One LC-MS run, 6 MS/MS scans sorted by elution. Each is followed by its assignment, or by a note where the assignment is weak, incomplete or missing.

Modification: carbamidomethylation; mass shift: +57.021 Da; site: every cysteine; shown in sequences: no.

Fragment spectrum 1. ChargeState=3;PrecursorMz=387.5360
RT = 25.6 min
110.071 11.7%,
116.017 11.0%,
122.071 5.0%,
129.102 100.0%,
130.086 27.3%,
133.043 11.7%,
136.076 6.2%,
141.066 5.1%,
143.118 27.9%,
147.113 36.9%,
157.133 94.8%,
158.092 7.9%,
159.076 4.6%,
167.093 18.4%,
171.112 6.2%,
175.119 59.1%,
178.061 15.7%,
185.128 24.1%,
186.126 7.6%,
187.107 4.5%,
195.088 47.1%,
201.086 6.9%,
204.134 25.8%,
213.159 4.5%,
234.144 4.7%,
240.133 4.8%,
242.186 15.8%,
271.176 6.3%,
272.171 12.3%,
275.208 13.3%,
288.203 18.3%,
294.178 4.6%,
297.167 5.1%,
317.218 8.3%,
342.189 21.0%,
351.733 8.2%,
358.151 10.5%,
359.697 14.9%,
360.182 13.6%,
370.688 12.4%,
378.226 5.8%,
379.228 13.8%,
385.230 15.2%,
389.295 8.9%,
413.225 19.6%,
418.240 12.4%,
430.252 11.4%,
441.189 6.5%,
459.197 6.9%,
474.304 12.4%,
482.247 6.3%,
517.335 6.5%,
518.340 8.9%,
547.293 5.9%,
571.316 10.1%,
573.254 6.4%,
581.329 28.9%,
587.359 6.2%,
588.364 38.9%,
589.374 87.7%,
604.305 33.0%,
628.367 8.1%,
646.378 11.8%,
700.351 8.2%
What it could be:
* RANACNSVIR, probability 90%
Molecular formula: C45H81N19O15S | Theoretical neutral mass: 1159.5880 Da
Labelled peaks:
110.071 11.7% = unassigned,
116.017 11.0% = unassigned,
122.071 5.0% = unassigned,
129.102 100.0% = unassigned,
130.086 27.3% = unassigned,
133.043 11.7% = immonium C(cam),
136.076 6.2% = unassigned,
141.066 5.1% = unassigned,
143.118 27.9% = unassigned,
147.113 36.9% = unassigned,
157.133 94.8% = unassigned,
158.092 7.9% = y1-NH3+,
159.076 4.6% = unassigned,
167.093 18.4% = unassigned,
171.112 6.2% = unassigned,
175.119 59.1% = y1+,
178.061 15.7% = unassigned,
185.128 24.1% = unassigned,
186.126 7.6% = unassigned,
187.107 4.5% = unassigned,
195.088 47.1% = unassigned,
201.086 6.9% = unassigned,
204.134 25.8% = unassigned,
213.159 4.5% = unassigned,
234.144 4.7% = unassigned,
240.133 4.8% = unassigned,
242.186 15.8% = unassigned,
271.176 6.3% = y2-NH3+,
272.171 12.3% = unassigned,
275.208 13.3% = unassigned,
288.203 18.3% = y2+,
294.178 4.6% = unassigned,
297.167 5.1% = unassigned,
317.218 8.3% = unassigned,
342.189 21.0% = b3+,
351.733 8.2% = unassigned,
358.151 10.5% = unassigned,
359.697 14.9% = unassigned,
360.182 13.6% = unassigned,
370.688 12.4% = unassigned,
378.226 5.8% = unassigned,
379.228 13.8% = unassigned,
385.230 15.2% = a4+,
389.295 8.9% = unassigned,
413.225 19.6% = b4+,
418.240 12.4% = unassigned,
430.252 11.4% = unassigned,
441.189 6.5% = unassigned,
459.197 6.9% = unassigned,
474.304 12.4% = y4+,
482.247 6.3% = unassigned,
517.335 6.5% = unassigned,
518.340 8.9% = unassigned,
547.293 5.9% = unassigned,
571.316 10.1% = y5-NH3+,
573.254 6.4% = b5+,
581.329 28.9% = unassigned,
587.359 6.2% = unassigned,
588.364 38.9% = unassigned,
589.374 87.7% = unassigned,
604.305 33.0% = unassigned,
628.367 8.1% = unassigned,
646.378 11.8% = unassigned,
700.351 8.2% = unassigned

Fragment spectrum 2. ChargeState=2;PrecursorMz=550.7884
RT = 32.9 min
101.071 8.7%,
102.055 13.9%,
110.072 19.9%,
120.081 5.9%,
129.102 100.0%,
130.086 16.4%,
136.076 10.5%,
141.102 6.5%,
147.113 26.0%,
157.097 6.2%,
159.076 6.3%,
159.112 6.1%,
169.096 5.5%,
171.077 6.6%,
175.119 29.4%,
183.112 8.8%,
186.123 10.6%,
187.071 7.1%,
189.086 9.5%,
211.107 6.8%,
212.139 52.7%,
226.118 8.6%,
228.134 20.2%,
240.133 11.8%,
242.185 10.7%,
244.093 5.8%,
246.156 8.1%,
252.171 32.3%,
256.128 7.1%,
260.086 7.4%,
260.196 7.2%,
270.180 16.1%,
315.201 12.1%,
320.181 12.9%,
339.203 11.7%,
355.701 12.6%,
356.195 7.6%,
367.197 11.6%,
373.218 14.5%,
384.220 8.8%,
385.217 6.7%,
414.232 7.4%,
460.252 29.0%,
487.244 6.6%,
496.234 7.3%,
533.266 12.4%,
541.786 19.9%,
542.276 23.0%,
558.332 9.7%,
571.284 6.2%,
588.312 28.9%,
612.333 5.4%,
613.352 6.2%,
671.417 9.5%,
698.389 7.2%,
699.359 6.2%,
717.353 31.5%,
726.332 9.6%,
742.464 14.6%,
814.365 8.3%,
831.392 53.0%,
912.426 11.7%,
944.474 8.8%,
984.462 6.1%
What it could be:
* [Formyl]-KLNEQSPTR, probability 85%
* K[Formyl]LNEQSPTR, probability 5%
Molecular formula: C45H77N15O17 | Theoretical neutral mass: 1099.5622 Da
Labelled peaks (first sequence):
101.071 8.7% = immonium Q,
102.055 13.9% = immonium E,
110.072 19.9% = unassigned,
120.081 5.9% = unassigned,
129.102 100.0% = a1+,
130.086 16.4% = unassigned,
136.076 10.5% = unassigned,
141.102 6.5% = unassigned,
147.113 26.0% = unassigned,
157.097 6.2% = b1+,
159.076 6.3% = unassigned,
159.112 6.1% = unassigned,
169.096 5.5% = unassigned,
171.077 6.6% = unassigned,
175.119 29.4% = y1+,
183.112 8.8% = unassigned,
186.123 10.6% = unassigned,
187.071 7.1% = unassigned,
189.086 9.5% = unassigned,
211.107 6.8% = unassigned,
212.139 52.7% = unassigned,
226.118 8.6% = unassigned,
228.134 20.2% = LN internal,
240.133 11.8% = unassigned,
242.185 10.7% = a2+,
244.093 5.8% = NE internal,
246.156 8.1% = unassigned,
252.171 32.3% = b2-H2O+,
256.128 7.1% = unassigned,
260.086 7.4% = unassigned,
260.196 7.2% = unassigned,
270.180 16.1% = b2+,
315.201 12.1% = unassigned,
320.181 12.9% = unassigned,
339.203 11.7% = unassigned,
355.701 12.6% = unassigned,
356.195 7.6% = y3-NH3+,
367.197 11.6% = b3-NH3+,
373.218 14.5% = y3+,
384.220 8.8% = b3+,
385.217 6.7% = unassigned,
414.232 7.4% = unassigned,
460.252 29.0% = y4+,
487.244 6.6% = unassigned,
496.234 7.3% = b4-NH3+,
533.266 12.4% = unassigned,
541.786 19.9% = precursor-H2O++,
542.276 23.0% = precursor-NH3++,
558.332 9.7% = unassigned,
571.284 6.2% = y5-NH3+,
588.312 28.9% = y5+,
612.333 5.4% = unassigned,
613.352 6.2% = unassigned,
671.417 9.5% = unassigned,
698.389 7.2% = unassigned,
699.359 6.2% = unassigned,
717.353 31.5% = y6+,
726.332 9.6% = unassigned,
742.464 14.6% = unassigned,
814.365 8.3% = y7-NH3+,
831.392 53.0% = y7+,
912.426 11.7% = unassigned,
944.474 8.8% = y8+,
984.462 6.1% = unassigned

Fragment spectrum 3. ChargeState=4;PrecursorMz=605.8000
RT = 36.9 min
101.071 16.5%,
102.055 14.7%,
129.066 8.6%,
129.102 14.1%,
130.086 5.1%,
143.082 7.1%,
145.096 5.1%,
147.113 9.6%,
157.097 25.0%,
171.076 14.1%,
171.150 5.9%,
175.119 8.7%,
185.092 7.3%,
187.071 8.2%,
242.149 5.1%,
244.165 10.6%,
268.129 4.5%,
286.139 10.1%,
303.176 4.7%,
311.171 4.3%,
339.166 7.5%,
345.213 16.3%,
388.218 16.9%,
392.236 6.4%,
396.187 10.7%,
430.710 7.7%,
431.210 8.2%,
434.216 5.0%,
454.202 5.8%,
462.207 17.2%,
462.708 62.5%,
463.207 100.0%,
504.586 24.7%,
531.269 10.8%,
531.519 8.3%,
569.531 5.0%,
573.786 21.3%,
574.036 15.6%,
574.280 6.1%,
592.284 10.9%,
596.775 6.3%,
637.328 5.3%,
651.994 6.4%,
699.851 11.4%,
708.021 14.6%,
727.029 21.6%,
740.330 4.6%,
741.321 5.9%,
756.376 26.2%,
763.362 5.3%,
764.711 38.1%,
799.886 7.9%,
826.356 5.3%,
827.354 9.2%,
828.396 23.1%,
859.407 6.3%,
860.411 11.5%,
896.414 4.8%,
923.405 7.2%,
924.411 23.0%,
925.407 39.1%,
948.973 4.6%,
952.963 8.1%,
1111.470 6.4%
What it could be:
* GAP[Oxidation]GPAGP[Oxidation]KGSP[Oxidation]GEAGRP[Oxidation]GEAGLP[Oxidation]GAK, probability 35%
* other, probability 65%
Labelled peaks:
101.071 16.5% = a2+,
102.055 14.7% = immonium E,
129.066 8.6% = b2+,
129.102 14.1% = y1-H2O+,
130.086 5.1% = y1-NH3+,
143.082 7.1% = unassigned,
145.096 5.1% = unassigned,
147.113 9.6% = y1+,
157.097 25.0% = unassigned,
171.076 14.1% = unassigned,
171.150 5.9% = unassigned,
175.119 8.7% = unassigned,
185.092 7.3% = unassigned,
187.071 8.2% = unassigned,
242.149 5.1% = AGL internal,
244.165 10.6% = unassigned,
268.129 4.5% = P[Oxidation]GP internal,
286.139 10.1% = unassigned,
303.176 4.7% = unassigned,
311.171 4.3% = unassigned,
339.166 7.5% = AP[Oxidation]GP internal,
345.213 16.3% = unassigned,
388.218 16.9% = y4+,
392.236 6.4% = unassigned,
396.187 10.7% = b5+,
430.710 7.7% = unassigned,
431.210 8.2% = unassigned,
434.216 5.0% = unassigned,
454.202 5.8% = unassigned,
462.207 17.2% = unassigned,
462.708 62.5% = unassigned,
463.207 100.0% = unassigned,
504.586 24.7% = y16+++,
531.269 10.8% = unassigned,
531.519 8.3% = unassigned,
569.531 5.0% = unassigned,
573.786 21.3% = y25++++,
574.036 15.6% = y25++++ iso1,
574.280 6.1% = unassigned,
592.284 10.9% = unassigned,
596.775 6.3% = unassigned,
637.328 5.3% = unassigned,
651.994 6.4% = y21+++,
699.851 11.4% = y15++,
708.021 14.6% = y23+++,
727.029 21.6% = y24+++,
740.330 4.6% = unassigned,
741.321 5.9% = unassigned,
756.376 26.2% = y16++,
763.362 5.3% = unassigned,
764.711 38.1% = y25+++,
799.886 7.9% = y17++,
826.356 5.3% = unassigned,
827.354 9.2% = unassigned,
828.396 23.1% = y18++,
859.407 6.3% = unassigned,
860.411 11.5% = unassigned,
896.414 4.8% = b20++,
923.405 7.2% = unassigned,
924.411 23.0% = unassigned,
925.407 39.1% = unassigned,
948.973 4.6% = y20++,
952.963 8.1% = unassigned,
1111.470 6.4% = unassigned

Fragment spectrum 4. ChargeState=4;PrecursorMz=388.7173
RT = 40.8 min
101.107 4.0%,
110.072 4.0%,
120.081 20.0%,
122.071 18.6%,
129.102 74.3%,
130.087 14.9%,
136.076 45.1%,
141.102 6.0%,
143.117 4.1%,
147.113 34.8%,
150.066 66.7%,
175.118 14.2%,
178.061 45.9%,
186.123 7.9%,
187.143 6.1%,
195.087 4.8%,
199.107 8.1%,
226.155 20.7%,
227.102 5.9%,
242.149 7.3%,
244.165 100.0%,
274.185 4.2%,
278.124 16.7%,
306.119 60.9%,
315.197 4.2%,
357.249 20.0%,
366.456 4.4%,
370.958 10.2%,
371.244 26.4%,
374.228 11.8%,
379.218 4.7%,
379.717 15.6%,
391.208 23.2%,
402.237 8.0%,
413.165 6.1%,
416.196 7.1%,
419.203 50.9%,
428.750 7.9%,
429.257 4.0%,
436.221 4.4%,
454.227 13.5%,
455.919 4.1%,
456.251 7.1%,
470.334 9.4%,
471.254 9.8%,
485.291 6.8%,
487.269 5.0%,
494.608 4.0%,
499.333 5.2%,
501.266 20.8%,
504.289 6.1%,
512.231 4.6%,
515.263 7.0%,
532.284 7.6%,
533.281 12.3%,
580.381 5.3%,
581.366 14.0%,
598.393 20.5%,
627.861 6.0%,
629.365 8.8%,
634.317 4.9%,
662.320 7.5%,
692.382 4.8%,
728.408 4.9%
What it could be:
* APEGEVLKNDKPVR, probability 90%
Molecular formula: C67H114N20O22 | Theoretical neutral mass: 1550.8417 Da
Labelled peaks:
101.107 4.0% = immonium K,
110.072 4.0% = unassigned,
120.081 20.0% = unassigned,
122.071 18.6% = unassigned,
129.102 74.3% = unassigned,
130.087 14.9% = unassigned,
136.076 45.1% = unassigned,
141.102 6.0% = a2+,
143.117 4.1% = unassigned,
147.113 34.8% = unassigned,
150.066 66.7% = unassigned,
175.118 14.2% = y1+,
178.061 45.9% = unassigned,
186.123 7.9% = y3++,
187.143 6.1% = unassigned,
195.087 4.8% = unassigned,
199.107 8.1% = unassigned,
226.155 20.7% = unassigned,
227.102 5.9% = unassigned,
242.149 7.3% = unassigned,
244.165 100.0% = unassigned,
274.185 4.2% = y2+,
278.124 16.7% = unassigned,
306.119 60.9% = unassigned,
315.197 4.2% = unassigned,
357.249 20.0% = unassigned,
366.456 4.4% = unassigned,
370.958 10.2% = y13++++,
371.244 26.4% = y3+,
374.228 11.8% = unassigned,
379.218 4.7% = unassigned,
379.717 15.6% = unassigned,
391.208 23.2% = unassigned,
402.237 8.0% = unassigned,
413.165 6.1% = unassigned,
416.196 7.1% = unassigned,
419.203 50.9% = unassigned,
428.750 7.9% = y7++,
429.257 4.0% = unassigned,
436.221 4.4% = unassigned,
454.227 13.5% = unassigned,
455.919 4.1% = unassigned,
456.251 7.1% = unassigned,
470.334 9.4% = unassigned,
471.254 9.8% = unassigned,
485.291 6.8% = y8++,
487.269 5.0% = unassigned,
494.608 4.0% = unassigned,
499.333 5.2% = y4+,
501.266 20.8% = unassigned,
504.289 6.1% = unassigned,
512.231 4.6% = unassigned,
515.263 7.0% = unassigned,
532.284 7.6% = unassigned,
533.281 12.3% = unassigned,
580.381 5.3% = unassigned,
581.366 14.0% = unassigned,
598.393 20.5% = unassigned,
627.861 6.0% = y11++,
629.365 8.8% = unassigned,
634.317 4.9% = unassigned,
662.320 7.5% = unassigned,
692.382 4.8% = y12++,
728.408 4.9% = y6+

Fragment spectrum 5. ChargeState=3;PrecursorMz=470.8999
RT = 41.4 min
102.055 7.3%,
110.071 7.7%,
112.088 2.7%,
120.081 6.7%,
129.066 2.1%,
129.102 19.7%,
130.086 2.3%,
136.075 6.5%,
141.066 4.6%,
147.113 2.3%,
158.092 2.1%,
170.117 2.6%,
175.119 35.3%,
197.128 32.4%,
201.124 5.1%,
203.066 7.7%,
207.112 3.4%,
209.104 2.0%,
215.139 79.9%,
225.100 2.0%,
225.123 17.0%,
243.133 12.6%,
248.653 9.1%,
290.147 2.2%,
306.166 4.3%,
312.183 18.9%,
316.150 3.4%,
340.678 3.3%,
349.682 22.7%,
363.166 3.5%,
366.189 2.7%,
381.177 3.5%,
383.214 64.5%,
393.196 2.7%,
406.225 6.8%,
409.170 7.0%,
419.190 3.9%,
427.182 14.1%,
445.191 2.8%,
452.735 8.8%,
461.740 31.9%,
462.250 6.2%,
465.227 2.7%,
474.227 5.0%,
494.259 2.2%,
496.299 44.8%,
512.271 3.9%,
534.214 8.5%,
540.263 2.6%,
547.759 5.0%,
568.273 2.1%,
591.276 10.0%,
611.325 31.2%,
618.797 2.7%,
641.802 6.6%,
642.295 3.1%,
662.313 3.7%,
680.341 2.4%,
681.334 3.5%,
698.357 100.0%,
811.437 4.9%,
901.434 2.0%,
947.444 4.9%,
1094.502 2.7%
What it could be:
* KTSFGS[Formyl]LKDEDR, probability 40%
* other, probability 60%
Labelled peaks:
102.055 7.3% = immonium E,
110.071 7.7% = unassigned,
112.088 2.7% = immonium R-NH3,
120.081 6.7% = immonium F,
129.066 2.1% = unassigned,
129.102 19.7% = unassigned,
130.086 2.3% = unassigned,
136.075 6.5% = unassigned,
141.066 4.6% = unassigned,
147.113 2.3% = unassigned,
158.092 2.1% = y1-NH3+,
170.117 2.6% = unassigned,
175.119 35.3% = y1+,
197.128 32.4% = unassigned,
201.124 5.1% = unassigned,
203.066 7.7% = unassigned,
207.112 3.4% = unassigned,
209.104 2.0% = unassigned,
215.139 79.9% = unassigned,
225.100 2.0% = unassigned,
225.123 17.0% = unassigned,
243.133 12.6% = unassigned,
248.653 9.1% = unassigned,
290.147 2.2% = y2+,
306.166 4.3% = unassigned,
312.183 18.9% = unassigned,
316.150 3.4% = unassigned,
340.678 3.3% = unassigned,
349.682 22.7% = unassigned,
363.166 3.5% = unassigned,
366.189 2.7% = b7-H2O++,
381.177 3.5% = unassigned,
383.214 64.5% = unassigned,
393.196 2.7% = unassigned,
406.225 6.8% = unassigned,
409.170 7.0% = unassigned,
419.190 3.9% = y3+,
427.182 14.1% = unassigned,
445.191 2.8% = unassigned,
452.735 8.8% = unassigned,
461.740 31.9% = unassigned,
462.250 6.2% = unassigned,
465.227 2.7% = precursor-NH3+++,
474.227 5.0% = y8++,
494.259 2.2% = unassigned,
496.299 44.8% = unassigned,
512.271 3.9% = unassigned,
534.214 8.5% = y4+,
540.263 2.6% = unassigned,
547.759 5.0% = y9++,
568.273 2.1% = unassigned,
591.276 10.0% = y10++,
611.325 31.2% = unassigned,
618.797 2.7% = b11++,
641.802 6.6% = y11++,
642.295 3.1% = unassigned,
662.313 3.7% = y5+,
680.341 2.4% = unassigned,
681.334 3.5% = unassigned,
698.357 100.0% = unassigned,
811.437 4.9% = unassigned,
901.434 2.0% = unassigned,
947.444 4.9% = y8+,
1094.502 2.7% = y9+

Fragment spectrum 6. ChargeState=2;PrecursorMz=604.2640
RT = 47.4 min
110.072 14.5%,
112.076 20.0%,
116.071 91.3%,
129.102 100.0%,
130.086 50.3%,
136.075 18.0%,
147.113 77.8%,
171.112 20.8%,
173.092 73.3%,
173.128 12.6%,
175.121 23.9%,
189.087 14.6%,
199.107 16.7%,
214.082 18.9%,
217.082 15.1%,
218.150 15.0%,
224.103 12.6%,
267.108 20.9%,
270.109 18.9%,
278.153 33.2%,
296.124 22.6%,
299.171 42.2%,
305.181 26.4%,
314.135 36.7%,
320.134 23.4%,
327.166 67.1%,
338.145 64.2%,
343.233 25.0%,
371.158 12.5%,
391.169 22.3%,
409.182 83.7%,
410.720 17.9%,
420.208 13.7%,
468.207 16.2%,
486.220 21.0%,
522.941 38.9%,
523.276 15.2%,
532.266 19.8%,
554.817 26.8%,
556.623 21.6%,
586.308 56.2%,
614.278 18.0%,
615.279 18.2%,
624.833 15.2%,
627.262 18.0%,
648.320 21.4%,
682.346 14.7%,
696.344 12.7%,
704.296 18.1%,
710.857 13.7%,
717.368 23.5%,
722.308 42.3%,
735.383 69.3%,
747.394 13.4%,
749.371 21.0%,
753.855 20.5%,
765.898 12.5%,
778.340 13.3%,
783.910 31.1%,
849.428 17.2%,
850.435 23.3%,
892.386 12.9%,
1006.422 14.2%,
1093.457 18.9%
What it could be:
* [Formyl]-HTAAPTDPTDGP, probability 80%
* HT[Formyl]AAPTDPTDGP, probability 5%
Labelled peaks (first sequence):
110.072 14.5% = immonium H,
112.076 20.0% = unassigned,
116.071 91.3% = y1+,
129.102 100.0% = unassigned,
130.086 50.3% = unassigned,
136.075 18.0% = unassigned,
147.113 77.8% = unassigned,
171.112 20.8% = unassigned,
173.092 73.3% = y2+,
173.128 12.6% = unassigned,
175.121 23.9% = unassigned,
189.087 14.6% = unassigned,
199.107 16.7% = unassigned,
214.082 18.9% = unassigned,
217.082 15.1% = unassigned,
218.150 15.0% = unassigned,
224.103 12.6% = unassigned,
267.108 20.9% = b2+,
270.109 18.9% = y3-H2O+,
278.153 33.2% = unassigned,
296.124 22.6% = PTD-H2O internal,
299.171 42.2% = unassigned,
305.181 26.4% = unassigned,
314.135 36.7% = PTD internal,
320.134 23.4% = b3-H2O+,
327.166 67.1% = unassigned,
338.145 64.2% = b3+,
343.233 25.0% = unassigned,
371.158 12.5% = y4-H2O+,
391.169 22.3% = b4-H2O+,
409.182 83.7% = b4+,
410.720 17.9% = unassigned,
420.208 13.7% = unassigned,
468.207 16.2% = y5-H2O+,
486.220 21.0% = y5+,
522.941 38.9% = unassigned,
523.276 15.2% = unassigned,
532.266 19.8% = unassigned,
554.817 26.8% = unassigned,
556.623 21.6% = unassigned,
586.308 56.2% = unassigned,
614.278 18.0% = unassigned,
615.279 18.2% = unassigned,
624.833 15.2% = unassigned,
627.262 18.0% = PTDPTD internal,
648.320 21.4% = unassigned,
682.346 14.7% = unassigned,
696.344 12.7% = unassigned,
704.296 18.1% = b7-H2O+,
710.857 13.7% = unassigned,
717.368 23.5% = unassigned,
722.308 42.3% = b7+,
735.383 69.3% = unassigned,
747.394 13.4% = unassigned,
749.371 21.0% = unassigned,
753.855 20.5% = unassigned,
765.898 12.5% = unassigned,
778.340 13.3% = unassigned,
783.910 31.1% = unassigned,
849.428 17.2% = unassigned,
850.435 23.3% = unassigned,
892.386 12.9% = unassigned,
1006.422 14.2% = unassigned,
1093.457 18.9% = unassigned

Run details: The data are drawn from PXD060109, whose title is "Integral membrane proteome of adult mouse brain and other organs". The sample is from Mus musculus. The sample: genotype: wild type; material: skeletal muscle; extract: integral membrane fraction (carbonate-extracted); time: adult. The proteins had been digested by trypsin.